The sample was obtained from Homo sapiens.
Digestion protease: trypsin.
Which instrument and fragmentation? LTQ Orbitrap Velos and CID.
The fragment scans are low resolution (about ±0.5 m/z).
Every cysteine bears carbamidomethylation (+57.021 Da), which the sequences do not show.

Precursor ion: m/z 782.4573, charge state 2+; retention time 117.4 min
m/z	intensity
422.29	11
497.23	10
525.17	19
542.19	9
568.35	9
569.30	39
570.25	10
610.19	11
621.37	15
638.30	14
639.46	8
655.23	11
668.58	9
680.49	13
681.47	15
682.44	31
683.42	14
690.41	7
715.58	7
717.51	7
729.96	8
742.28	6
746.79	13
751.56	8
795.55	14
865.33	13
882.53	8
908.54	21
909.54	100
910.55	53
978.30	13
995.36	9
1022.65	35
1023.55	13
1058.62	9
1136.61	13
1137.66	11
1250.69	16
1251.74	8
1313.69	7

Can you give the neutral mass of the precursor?
A neutral mass of 1562.900 Da follows from (m/z − 1.00728) × 2.

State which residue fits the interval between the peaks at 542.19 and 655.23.
A gap of 113.04 fits leucine or isoleucine (L/I), residue mass 113.08.

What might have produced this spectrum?
LAENNINLIFAVTK[Label:2H(4)]
Assignment confidence: firm
Runners-up: none

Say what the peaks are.
422.29 y4; 525.17 b5-NH3; 542.19 b5; 569.30 y5; 570.25 y5 M+1; 638.30 b6-NH3; 655.23 b6; 681.47 y12-H2O²⁺; 682.44 y6; 683.42 y6 M+1; 690.41 y12²⁺; 795.55 y7; 865.33 b8-NH3; 882.53 b8; 909.54 y8; 910.55 y8 M+1; 1022.65 y9; 1023.55 y9 M+1; 1136.61 y10; 1137.66 y10 M+1; 1250.69 y11; 1251.74 y11 M+1

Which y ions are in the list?
y4, y5, y6, y7, y8, y9, y10, y11 and y12.

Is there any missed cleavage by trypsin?
None.

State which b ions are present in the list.
b5, b6 and b8.